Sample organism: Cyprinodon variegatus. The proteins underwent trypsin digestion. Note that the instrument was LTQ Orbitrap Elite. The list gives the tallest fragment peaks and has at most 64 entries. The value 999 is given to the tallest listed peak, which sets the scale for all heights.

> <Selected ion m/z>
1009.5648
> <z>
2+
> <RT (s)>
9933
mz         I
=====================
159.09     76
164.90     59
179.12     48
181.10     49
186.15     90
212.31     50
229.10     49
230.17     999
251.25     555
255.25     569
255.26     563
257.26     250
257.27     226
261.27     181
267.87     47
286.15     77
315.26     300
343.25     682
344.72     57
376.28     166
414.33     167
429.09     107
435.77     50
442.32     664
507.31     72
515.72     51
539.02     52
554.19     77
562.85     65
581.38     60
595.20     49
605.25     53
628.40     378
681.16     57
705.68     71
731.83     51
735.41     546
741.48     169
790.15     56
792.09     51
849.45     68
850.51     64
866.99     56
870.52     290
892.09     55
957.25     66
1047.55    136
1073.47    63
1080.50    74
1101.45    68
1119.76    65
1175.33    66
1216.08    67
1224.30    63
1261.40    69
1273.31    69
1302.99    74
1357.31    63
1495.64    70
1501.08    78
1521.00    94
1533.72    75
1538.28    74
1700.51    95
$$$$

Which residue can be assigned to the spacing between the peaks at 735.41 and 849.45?
A gap of 114.04 fits asparagine (N), residue mass 114.04.

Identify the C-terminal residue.
Lysine, i.e. K.

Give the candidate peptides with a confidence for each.
1) (tmt)-LVWLETPTNPMMK(tmt) 0.99

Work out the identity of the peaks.
y1 +K(tmt) = 376.28; y2 +M = 507.31; y4 +PM = 735.41; y5 +N = 849.45; y7 +PT = 1047.55; b1 +(tmt)-L = 343.25; b2 +V = 442.32; b3 +W = 628.40; b4 +L = 741.48; b5 +E = 870.52; a1 = 315.26; a2 = 414.33; immonium W = 159.09; cleaved tag = 230.17

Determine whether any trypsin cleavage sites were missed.
Count: 0.

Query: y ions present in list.
y1, y2, y4, y5 and y7.